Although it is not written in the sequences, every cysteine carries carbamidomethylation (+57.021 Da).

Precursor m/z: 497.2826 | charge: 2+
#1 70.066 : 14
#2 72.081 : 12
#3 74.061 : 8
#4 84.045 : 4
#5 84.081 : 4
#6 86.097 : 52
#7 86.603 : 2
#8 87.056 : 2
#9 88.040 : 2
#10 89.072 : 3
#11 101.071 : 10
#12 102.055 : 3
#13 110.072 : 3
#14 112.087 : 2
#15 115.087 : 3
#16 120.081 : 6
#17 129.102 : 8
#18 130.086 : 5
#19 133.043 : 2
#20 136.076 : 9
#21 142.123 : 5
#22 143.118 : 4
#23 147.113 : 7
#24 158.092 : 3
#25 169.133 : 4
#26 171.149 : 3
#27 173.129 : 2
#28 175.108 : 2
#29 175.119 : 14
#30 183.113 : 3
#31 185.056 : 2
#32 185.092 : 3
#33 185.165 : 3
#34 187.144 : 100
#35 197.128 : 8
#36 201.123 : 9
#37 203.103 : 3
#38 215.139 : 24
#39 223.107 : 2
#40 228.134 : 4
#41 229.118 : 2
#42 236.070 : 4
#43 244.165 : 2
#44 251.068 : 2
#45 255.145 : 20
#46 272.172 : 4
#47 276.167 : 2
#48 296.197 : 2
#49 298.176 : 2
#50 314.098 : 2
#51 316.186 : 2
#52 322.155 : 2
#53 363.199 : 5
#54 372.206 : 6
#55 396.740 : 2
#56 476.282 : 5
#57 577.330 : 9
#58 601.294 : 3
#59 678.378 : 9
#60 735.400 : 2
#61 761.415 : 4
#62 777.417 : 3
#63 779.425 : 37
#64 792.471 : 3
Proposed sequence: TITTTISTR
Posterior probability: 99%
Chemical formula: C41H76N12O16
Calculated monoisotopic mass: 992.5502 Da
Error: +0.4 ppm
Explained intensity: 63%
Bond coverage: 7 of 8
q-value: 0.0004
Source protein: Uncharacterized protein (PLOB_00011335, A0ABN8NC29)
Species: Porites lobata
Measured neutral mass: 992.551 Da
Order not shown by the fragments: T1-I2
Assigned peaks:
a1+	74.06
immonium L/I	86.10
immonium R-NH3	112.09
y1-NH3+	158.09
internal IS-CO	173.13
internal TT-CO	175.11
y1+	175.12
internal IS-H2O	183.11
internal TT-H2O	185.09
a2+	187.14
b2-H2O+	197.13
internal IS	201.12
internal TT	203.10
b2+	215.14
y2+	276.17
b3-H2O+	298.18
b3+	316.19
y3+	363.20
y4+	476.28
y5+	577.33
y6+	678.38
y7-H2O+	761.42
y7+	779.43

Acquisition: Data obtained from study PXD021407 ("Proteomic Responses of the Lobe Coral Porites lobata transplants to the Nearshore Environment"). Sampled organism(s): Porites lobata. Sample conditions: material: coral fragment; extract: host S9 post-mitochondrial protein fraction, tryptic digest. Digested with trypsin. Precursors were fragmented using HCD; instrument: Q Exactive.